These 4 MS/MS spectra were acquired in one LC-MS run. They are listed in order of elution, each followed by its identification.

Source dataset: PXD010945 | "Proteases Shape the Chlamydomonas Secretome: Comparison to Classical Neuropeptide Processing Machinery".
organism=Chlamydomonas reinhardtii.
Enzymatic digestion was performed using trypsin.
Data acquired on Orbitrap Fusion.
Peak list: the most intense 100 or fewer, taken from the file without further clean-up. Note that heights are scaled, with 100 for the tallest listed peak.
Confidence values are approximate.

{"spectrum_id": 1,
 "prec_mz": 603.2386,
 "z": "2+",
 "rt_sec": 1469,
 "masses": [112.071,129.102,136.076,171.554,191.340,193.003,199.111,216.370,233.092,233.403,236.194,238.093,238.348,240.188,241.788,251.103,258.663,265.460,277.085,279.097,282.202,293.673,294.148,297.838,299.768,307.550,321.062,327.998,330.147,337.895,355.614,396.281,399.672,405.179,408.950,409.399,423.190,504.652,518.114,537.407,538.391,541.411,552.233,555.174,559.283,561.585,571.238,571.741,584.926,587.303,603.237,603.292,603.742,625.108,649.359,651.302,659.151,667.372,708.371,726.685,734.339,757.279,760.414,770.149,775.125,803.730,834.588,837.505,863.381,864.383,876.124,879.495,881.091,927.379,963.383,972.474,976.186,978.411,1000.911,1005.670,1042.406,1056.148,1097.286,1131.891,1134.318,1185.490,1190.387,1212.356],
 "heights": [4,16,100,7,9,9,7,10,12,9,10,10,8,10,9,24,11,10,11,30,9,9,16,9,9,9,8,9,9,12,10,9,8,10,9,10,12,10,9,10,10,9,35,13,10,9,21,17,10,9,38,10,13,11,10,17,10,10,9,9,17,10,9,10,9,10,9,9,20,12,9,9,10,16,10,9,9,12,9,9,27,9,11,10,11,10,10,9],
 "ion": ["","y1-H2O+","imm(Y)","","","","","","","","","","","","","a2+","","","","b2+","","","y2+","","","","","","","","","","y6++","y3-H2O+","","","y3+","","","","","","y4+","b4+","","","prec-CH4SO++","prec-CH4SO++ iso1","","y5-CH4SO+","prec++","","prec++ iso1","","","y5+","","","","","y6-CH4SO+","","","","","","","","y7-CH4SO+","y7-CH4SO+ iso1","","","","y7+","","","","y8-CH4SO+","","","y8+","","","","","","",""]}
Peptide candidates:
1) YDEM[Oxidation]VEEM[Oxidation]K, 0.99
Chemical formula: C49H76N10O21S2; Bond coverage: 7 of 8; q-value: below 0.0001; From protein: 14-3-3-like protein (P52908)

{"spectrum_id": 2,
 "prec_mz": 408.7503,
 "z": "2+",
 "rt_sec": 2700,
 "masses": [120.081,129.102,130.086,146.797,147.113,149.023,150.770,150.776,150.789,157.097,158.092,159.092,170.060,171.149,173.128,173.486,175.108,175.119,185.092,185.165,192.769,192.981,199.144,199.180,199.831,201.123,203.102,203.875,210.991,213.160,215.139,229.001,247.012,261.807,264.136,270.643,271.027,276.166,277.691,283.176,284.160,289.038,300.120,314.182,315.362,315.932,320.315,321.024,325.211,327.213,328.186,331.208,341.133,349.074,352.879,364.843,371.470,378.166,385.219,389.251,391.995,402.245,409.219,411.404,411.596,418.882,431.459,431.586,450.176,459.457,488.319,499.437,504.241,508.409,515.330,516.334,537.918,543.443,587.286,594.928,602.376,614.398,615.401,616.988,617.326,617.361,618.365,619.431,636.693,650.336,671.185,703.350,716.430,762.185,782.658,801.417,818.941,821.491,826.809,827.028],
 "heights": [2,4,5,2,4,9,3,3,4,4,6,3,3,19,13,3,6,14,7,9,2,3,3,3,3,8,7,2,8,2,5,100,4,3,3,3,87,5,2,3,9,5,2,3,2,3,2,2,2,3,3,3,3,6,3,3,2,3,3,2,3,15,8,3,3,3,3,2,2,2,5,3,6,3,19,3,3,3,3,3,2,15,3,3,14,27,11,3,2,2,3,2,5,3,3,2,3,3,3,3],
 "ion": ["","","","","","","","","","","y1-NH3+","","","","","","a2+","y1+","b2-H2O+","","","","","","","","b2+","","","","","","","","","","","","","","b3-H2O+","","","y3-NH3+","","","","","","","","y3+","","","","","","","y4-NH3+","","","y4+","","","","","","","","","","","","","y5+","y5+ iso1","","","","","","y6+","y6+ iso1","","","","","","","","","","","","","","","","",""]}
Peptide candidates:
1) TTVLAGVR, 0.99
Chemical formula: C35H65N11O11; Bond coverage: 5 of 7; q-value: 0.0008; From protein: Ribosomal RNA-processing protein 43 (CHLRE_10g440900v5, A0A2K3DAH0)

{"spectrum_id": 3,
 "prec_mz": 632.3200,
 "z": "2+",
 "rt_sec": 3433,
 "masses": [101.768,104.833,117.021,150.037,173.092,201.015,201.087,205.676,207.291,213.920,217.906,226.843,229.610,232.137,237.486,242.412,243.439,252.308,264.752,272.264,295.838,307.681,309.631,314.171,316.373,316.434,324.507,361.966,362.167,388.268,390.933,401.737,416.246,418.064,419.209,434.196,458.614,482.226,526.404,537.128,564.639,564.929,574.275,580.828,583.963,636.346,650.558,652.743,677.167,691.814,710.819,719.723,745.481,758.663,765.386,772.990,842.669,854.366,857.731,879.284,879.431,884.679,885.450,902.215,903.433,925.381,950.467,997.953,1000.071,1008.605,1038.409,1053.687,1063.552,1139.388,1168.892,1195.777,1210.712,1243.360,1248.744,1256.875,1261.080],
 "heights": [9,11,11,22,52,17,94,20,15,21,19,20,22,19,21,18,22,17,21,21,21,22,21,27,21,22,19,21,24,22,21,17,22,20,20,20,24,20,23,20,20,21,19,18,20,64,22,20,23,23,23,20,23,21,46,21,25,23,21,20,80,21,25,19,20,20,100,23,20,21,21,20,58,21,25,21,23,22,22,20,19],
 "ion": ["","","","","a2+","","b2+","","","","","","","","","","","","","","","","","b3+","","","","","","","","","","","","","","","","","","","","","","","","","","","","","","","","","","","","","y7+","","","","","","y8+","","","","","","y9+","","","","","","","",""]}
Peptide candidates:
1) EALAEDARNFK, 0.90
Chemical formula: C54H86N16O19; Bond coverage: 3 of 10; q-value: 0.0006; From protein: ATP-dependent DNA helicase (CHLRE_02g141406v5, A0A2K3E476)

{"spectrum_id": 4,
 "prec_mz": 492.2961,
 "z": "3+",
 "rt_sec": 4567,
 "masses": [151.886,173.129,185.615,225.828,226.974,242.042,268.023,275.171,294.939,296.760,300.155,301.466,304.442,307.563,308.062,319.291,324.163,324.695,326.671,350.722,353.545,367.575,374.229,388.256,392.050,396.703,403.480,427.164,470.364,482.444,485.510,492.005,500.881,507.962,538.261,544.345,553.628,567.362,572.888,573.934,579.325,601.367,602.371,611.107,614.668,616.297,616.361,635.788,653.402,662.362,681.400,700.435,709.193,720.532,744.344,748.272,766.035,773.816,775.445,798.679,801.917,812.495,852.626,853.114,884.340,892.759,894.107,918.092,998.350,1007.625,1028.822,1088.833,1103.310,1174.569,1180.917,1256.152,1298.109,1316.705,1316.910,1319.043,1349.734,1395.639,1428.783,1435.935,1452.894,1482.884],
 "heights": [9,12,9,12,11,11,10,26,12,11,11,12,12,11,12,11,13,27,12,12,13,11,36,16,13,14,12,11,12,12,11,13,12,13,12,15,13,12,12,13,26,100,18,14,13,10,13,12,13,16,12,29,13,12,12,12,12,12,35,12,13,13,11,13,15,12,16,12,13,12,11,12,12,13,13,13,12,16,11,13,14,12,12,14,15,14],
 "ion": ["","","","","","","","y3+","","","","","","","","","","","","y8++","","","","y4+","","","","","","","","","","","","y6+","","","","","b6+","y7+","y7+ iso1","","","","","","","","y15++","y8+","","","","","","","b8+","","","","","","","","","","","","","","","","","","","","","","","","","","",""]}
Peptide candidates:
1) IGIHTGPVVGGVLGAK, 0.90
Chemical formula: C67H115N19O18; Bond coverage: 7 of 15; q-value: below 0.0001; From protein: guanylate cyclase (CHLRE_16g649050v5, A0A2K3CSP9)